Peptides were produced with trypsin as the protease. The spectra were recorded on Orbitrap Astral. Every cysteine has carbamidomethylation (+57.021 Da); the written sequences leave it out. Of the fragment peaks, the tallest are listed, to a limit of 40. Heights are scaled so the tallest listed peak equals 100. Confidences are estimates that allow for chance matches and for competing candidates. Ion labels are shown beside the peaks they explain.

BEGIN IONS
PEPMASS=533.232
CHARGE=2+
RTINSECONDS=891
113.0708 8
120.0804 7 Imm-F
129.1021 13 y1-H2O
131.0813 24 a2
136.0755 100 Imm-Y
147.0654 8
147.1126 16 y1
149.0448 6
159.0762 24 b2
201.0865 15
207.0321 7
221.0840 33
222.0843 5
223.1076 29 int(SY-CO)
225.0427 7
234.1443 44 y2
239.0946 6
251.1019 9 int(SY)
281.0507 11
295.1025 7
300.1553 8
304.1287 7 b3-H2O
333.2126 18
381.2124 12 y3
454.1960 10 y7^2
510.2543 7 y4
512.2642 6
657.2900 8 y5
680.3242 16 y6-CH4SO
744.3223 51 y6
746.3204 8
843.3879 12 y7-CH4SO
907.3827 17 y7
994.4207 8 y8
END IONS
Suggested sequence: ASYSM(+15.99)EFSK
Chance of being right: 99%
Other contenders: none
PTMs: oxidation on M5
Elemental formula: C46H68N10O17S
Share of listed intensity explained: 73%
Neutral mass: 1064.449 Da
Order taken from the database: none